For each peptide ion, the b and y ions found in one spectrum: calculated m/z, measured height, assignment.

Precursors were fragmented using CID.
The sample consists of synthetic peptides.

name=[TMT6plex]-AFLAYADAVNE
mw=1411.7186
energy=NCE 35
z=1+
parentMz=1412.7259
MZ & I % & Annotation \\
448.276 & 17 & b2 \\
561.360 & 23 & b3 \\
618.273 & 2 & y6 \\
632.397 & 38 & b4 \\
781.336 & 4 & y7 \\
795.460 & 43 & b5 \\
866.497 & 30 & b6 \\
981.524 & 100 & b7 \\
1052.561 & 55 & b8 \\
1151.630 & 45 & b9 \\
1265.673 & 13 & b10 \\

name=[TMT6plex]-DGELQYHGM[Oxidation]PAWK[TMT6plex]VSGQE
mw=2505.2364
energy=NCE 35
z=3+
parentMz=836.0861
MZ & I % & Annotation \\
345.197 & 8 & b1 \\
531.261 & 17 & b3 \\
536.767 & 38 & b7^2+ \\
565.277 & 58 & b8^2+ \\
615.838 & 21 & y9^2+ \\
638.795 & 100 & b9^2+ \\
644.345 & 12 & b4 \\
687.321 & 8 & b10^2+ \\
717.866 & 8 & y11^2+ \\
722.840 & 33 & b11^2+ \\
772.404 & 58 & b5 \\
786.396 & 21 & y12^2+ \\
876.499 & 21 & y6 \\
935.467 & 54 & b6 \\
988.499 & 8 & y15^2+ \\
994.509 & 8 & b13^2+ \\
1044.043 & 8 & b14^2+ \\
1062.578 & 25 & y7 \\
1072.526 & 21 & b7 \\
1081.531 & 8 & y17^2+ \\
1129.548 & 8 & b8 \\
1133.615 & 4 & y8 \\
1230.668 & 96 & y9 \\
1276.583 & 8 & b9 \\
1377.703 & 4 & y10 \\
1434.725 & 12 & y11 \\

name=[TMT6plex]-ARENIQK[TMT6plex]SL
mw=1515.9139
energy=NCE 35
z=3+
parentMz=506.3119
MZ & I % & Annotation \\
229.158 & 18 & b2^2+ \\
301.207 & 12 & b1 \\
457.308 & 38 & b2 \\
471.272 & 41 & b6^2+ \\
576.392 & 100 & y3 \\
586.351 & 9 & b3 \\
608.864 & 9 & y8^2+ \\
649.901 & 9 & b7^2+ \\
693.417 & 6 & b8^2+ \\
700.394 & 9 & b4 \\
704.450 & 68 & y4 \\
813.478 & 9 & b5 \\
817.534 & 15 & y5 \\
931.577 & 12 & y6 \\
941.537 & 12 & b6 \\
1060.620 & 6 & y7 \\

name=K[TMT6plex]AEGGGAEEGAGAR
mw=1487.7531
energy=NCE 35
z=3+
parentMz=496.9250
MZ & I % & Annotation \\
175.119 & 10 & y1 \\
215.155 & 1 & b2^2+ \\
246.156 & 9 & y2 \\
279.676 & 2 & b3^2+ \\
280.643 & 1 & y6^2+ \\
303.178 & 42 & y3 \\
308.187 & 2 & b4^2+ \\
336.698 & 10 & b5^2+ \\
345.164 & 12 & y7^2+ \\
365.208 & 10 & b6^2+ \\
374.215 & 14 & y4 \\
380.683 & 7 & y8^2+ \\
400.727 & 100 & b7^2+ \\
409.194 & 16 & y9^2+ \\
429.302 & 9 & b2 \\
431.236 & 63 & y5 \\
437.704 & 13 & y10^2+ \\
465.248 & 82 & b8^2+ \\
466.215 & 35 & y11^2+ \\
529.769 & 61 & b9^2+ \\
530.736 & 48 & y12^2+ \\
558.345 & 39 & b3 \\
560.279 & 46 & y6 \\
566.255 & 3 & y13^2+ \\
593.799 & 49 & b11^2+ \\
615.366 & 10 & b4 \\
622.309 & 13 & b12^2+ \\
657.828 & 37 & b13^2+ \\
672.388 & 12 & b5 \\
689.321 & 51 & y7 \\
729.409 & 5 & b6 \\
760.358 & 7 & y8 \\
800.446 & 9 & b7 \\
817.380 & 5 & y9 \\
874.401 & 2 & y10 \\
929.489 & 2 & b8 \\

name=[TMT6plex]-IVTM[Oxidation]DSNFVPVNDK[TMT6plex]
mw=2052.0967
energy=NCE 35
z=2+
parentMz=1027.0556
MZ & I % & Annotation \\
343.254 & 6 & b1 \\
376.276 & 23 & y1 \\
442.323 & 9 & b2 \\
491.303 & 3 & y2 \\
543.370 & 5 & b3 \\
605.346 & 9 & y3 \\
690.406 & 2 & b4 \\
704.414 & 2 & y4 \\
801.467 & 100 & y5 \\
805.433 & 17 & b5 \\
806.398 & 4 & y12^2+ \\
892.465 & 2 & b6 \\
900.535 & 14 & y6 \\
1006.508 & 4 & b7 \\
1047.604 & 6 & y7 \\
1153.576 & 16 & b8 \\
1161.646 & 5 & y8 \\
1248.679 & 29 & y9 \\
1252.645 & 45 & b9 \\
1363.706 & 5 & y10 \\
1448.766 & 3 & b11 \\
1510.741 & 2 & y11 \\
1611.789 & 4 & y12 \\
1677.836 & 9 & b13 \\
1710.857 & 3 & y13 \\

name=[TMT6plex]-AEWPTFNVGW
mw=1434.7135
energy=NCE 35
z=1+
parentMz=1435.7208
MZ & I % & Annotation \\
430.250 & 14 & b2 \\
616.329 & 51 & b3 \\
713.382 & 4 & b4 \\
814.430 & 16 & b5 \\
820.399 & 16 & y7 \\
961.498 & 30 & b6 \\
1006.478 & 22 & y8 \\
1075.541 & 86 & b7 \\
1135.521 & 2 & y9 \\
1174.609 & 100 & b8 \\
1231.631 & 42 & b9 \\

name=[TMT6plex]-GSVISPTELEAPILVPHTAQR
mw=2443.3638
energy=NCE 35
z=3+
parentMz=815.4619
MZ & I % & Annotation \\
355.191 & 4 & y6^2+ \\
374.215 & 2 & y3 \\
404.725 & 2 & y7^2+ \\
461.267 & 2 & y8^2+ \\
473.292 & 11 & b3 \\
475.262 & 6 & y4 \\
517.809 & 2 & y9^2+ \\
566.335 & 30 & y10^2+ \\
586.376 & 25 & b4 \\
601.854 & 8 & y11^2+ \\
612.321 & 4 & y5 \\
666.375 & 2 & y12^2+ \\
673.408 & 23 & b5 \\
709.374 & 100 & y6 \\
722.917 & 2 & y13^2+ \\
770.461 & 6 & b6 \\
787.438 & 23 & y14^2+ \\
808.442 & 27 & y7 \\
837.962 & 1 & y15^2+ \\
871.509 & 8 & b7 \\
886.489 & 3 & y16^2+ \\
921.526 & 20 & y8 \\
930.005 & 2 & y17^2+ \\
985.562 & 4 & b17^2+ \\
986.547 & 2 & y18^2+ \\
1000.551 & 25 & b8 \\
1034.611 & 8 & y9 \\
1036.081 & 7 & y19^2+ \\
1036.085 & 3 & b18^2+ \\
1071.604 & 1 & b19^2+ \\
1113.635 & 7 & b9 \\
1131.663 & 63 & y10 \\
1135.633 & 5 & b20^2+ \\
1202.700 & 10 & y11 \\
1242.678 & 15 & b10 \\
1313.715 & 45 & b11 \\
1331.743 & 2 & y12 \\
1636.936 & 1 & b14 \\
1736.004 & 2 & b15 \\